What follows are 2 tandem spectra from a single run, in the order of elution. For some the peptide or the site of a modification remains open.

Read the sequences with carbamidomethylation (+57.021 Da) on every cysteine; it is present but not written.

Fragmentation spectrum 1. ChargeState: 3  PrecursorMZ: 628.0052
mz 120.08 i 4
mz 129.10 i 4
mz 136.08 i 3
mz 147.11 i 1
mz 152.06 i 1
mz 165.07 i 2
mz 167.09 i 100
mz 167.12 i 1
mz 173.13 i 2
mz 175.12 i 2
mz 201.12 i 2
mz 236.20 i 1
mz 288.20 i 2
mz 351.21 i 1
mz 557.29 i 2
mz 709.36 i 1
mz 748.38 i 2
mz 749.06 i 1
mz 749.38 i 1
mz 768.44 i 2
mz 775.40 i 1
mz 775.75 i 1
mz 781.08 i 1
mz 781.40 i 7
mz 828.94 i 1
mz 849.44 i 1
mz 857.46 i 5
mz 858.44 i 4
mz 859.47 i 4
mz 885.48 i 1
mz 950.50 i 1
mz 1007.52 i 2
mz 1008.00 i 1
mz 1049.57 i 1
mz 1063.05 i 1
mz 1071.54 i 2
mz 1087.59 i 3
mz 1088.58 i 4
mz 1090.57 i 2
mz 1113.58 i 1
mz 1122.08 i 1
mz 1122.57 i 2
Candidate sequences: unknown

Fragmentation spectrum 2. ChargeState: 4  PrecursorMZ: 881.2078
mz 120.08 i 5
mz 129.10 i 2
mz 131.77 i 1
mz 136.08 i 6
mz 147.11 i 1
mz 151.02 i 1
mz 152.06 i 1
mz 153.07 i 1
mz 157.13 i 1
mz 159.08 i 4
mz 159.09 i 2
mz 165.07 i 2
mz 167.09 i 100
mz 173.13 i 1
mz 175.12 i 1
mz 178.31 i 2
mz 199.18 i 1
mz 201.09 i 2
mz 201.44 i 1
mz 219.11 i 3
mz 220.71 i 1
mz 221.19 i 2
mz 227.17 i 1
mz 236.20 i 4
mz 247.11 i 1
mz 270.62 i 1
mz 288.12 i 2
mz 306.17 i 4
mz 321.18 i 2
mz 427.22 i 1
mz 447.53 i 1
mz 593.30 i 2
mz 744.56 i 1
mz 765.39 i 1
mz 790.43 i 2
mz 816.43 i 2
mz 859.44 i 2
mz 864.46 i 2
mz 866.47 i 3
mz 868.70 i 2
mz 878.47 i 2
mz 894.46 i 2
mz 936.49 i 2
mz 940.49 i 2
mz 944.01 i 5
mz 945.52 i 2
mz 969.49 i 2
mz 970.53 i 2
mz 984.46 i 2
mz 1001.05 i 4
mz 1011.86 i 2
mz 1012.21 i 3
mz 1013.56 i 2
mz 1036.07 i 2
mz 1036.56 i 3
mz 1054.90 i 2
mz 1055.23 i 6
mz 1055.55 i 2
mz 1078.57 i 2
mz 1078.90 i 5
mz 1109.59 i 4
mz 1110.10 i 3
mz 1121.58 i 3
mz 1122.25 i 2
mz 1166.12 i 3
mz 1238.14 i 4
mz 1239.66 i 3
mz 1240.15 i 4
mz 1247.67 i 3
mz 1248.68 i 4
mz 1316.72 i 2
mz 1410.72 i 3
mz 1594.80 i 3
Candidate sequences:
* TGEAETITSHYLFALGVYRTLYLFNWIWR isolated at M+1, 90%
Marked peaks:
- 175.12: y1
- 944.01: y14++
- 1036.07: y16++
- 1109.59: y17++
- 1166.12: y18++
- 1247.67: y19++
- 940.49: y22+++
- 1011.86: y24+++
- 1054.90: y25+++
- 1078.57: y26+++
- 1121.58: y27+++
- 159.08: b2
- 288.12: b3
- 1055.55: b19++
- 120.08: immonium F
- 136.08: immonium Y
- 159.09: immonium W
- 1036.56: y16++ isotope
- 1055.23: y25+++ isotope
- 1078.90: y26+++ isotope

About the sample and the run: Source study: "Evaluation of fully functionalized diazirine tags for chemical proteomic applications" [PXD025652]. The sample was obtained from Homo sapiens. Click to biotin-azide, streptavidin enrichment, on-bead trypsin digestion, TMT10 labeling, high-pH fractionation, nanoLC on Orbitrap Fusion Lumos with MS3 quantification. Proteolytic enzyme: trypsin. Recorded with HCD fragmentation (instrument: Orbitrap Fusion Lumos).